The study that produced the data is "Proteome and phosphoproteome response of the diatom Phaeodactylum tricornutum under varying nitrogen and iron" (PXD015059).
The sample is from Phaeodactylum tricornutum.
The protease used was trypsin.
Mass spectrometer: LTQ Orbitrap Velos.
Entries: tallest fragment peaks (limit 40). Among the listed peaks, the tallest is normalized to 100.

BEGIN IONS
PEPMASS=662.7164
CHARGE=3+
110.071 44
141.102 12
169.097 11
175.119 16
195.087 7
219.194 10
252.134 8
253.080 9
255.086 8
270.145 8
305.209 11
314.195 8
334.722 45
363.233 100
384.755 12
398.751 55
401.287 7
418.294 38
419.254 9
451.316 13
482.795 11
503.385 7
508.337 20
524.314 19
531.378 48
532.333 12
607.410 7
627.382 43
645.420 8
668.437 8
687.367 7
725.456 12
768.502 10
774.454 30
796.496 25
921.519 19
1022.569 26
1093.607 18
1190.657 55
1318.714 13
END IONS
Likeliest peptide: (+304.21)-LLHGAPATFFPELLR, almost certain, 99%
Mods: an iTRAQ 8-plex tag on the N-terminus; Molecular formula: C88[13C]7H148N23[15N]O22; Precursor error: -6.6 ppm; Intensity explained: 85%; Backbone bonds with an ion: 12 of 14; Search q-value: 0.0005; Organism: Phaeodactylum tricornutum; Order not shown by the fragments: P11-E12
Labelled peaks:
175.119: y1
401.287: y3
627.382: y5
314.195: y5(2+)
774.454: y6
921.519: y7
1022.569: y8
1093.607: y9
1190.657: y10
1318.714: y12
418.294: b1
531.378: b2
668.437: b3
334.722: b3(2+)
725.456: b4
363.233: b4(2+)
796.496: b5
398.751: b5(2+)
482.795: b7(2+)
524.314: b8-H2O(2+)
503.385: a2
768.502: a5
141.102: AP-CO internal
169.097: AP internal
195.087: HG internal
252.134: PAT-H2O internal
270.145: PAT internal
110.071: immonium H